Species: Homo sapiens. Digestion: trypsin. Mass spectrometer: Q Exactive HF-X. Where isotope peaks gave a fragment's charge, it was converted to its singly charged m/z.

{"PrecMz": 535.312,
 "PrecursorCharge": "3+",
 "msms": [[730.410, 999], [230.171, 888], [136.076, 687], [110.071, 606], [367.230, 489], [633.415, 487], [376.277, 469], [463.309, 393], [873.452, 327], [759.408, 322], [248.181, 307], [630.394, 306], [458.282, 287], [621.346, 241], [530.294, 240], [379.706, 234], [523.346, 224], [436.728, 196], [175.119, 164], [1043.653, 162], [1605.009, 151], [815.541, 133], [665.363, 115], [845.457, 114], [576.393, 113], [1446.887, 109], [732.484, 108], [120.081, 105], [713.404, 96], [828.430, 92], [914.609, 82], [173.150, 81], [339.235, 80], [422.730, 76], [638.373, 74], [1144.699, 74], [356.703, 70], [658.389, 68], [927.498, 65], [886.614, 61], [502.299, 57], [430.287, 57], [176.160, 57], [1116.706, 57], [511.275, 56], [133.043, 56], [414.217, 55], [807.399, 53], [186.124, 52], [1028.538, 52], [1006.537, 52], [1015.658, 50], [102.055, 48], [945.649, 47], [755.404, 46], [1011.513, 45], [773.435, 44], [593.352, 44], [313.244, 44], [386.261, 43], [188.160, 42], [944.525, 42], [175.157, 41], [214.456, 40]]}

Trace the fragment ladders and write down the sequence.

The precursor sits at m/z 535.312 with charge 3+, so the neutral mass is 1602.914 Da.

y fragments, read from the C-terminus, starting with one water and one proton (19.018):
y1 376.277: +357.259 = K(+229.16)
y2 463.309: +87.032 = S
y3 576.393: +113.084 = L/I
y4 633.415: +57.022 = G
y5 732.484: +99.069 = V
Delta mass, final y ion to intact peptide (MH+): 871.44 = residues not identified by this step

We read the b series from the N-terminus, starting from a proton (1.007):
b? 458.282: +457.275 = a gap, perhaps D + L/I, or E + V, or M + P, after taking off the terminal +229.16
b? 621.346: +163.064 = Y
b? 1028.538: +407.192 = residues not identified by this step
MH+ - H2O - last b ion: 557.37 = residues not identified by this step

b 621.346 plus y 732.484 differs from the neutral mass plus two protons by 251.10 = a gap, perhaps H + N

These steps get as far as {457.275}Y{251.10}VGLSK[TMT6plex], leaving the gaps open. L = Leu or Ile.

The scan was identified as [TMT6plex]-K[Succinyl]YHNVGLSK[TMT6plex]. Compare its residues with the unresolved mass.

Gap 457.275 -> [TMT6plex]-K[Succinyl] (457.274)
Gap 251.10 -> HN (251.102)
Peptide mass: 1602.914 Da (calculated).

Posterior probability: 90%
What each peak is: 376.28 is y1; 463.31 is y2; 576.39 is y3; 633.42 is y4; 732.48 is y5; 458.28 is b1; 621.35 is b2; 379.71 is b3²⁺; 436.73 is b4²⁺; 1028.54 is b6; 1011.51 is b6-NH3; 430.29 is a1; 593.35 is a2; 730.41 is a3; 110.07 is imm H; 136.08 is imm Y; 230.17 is intact tag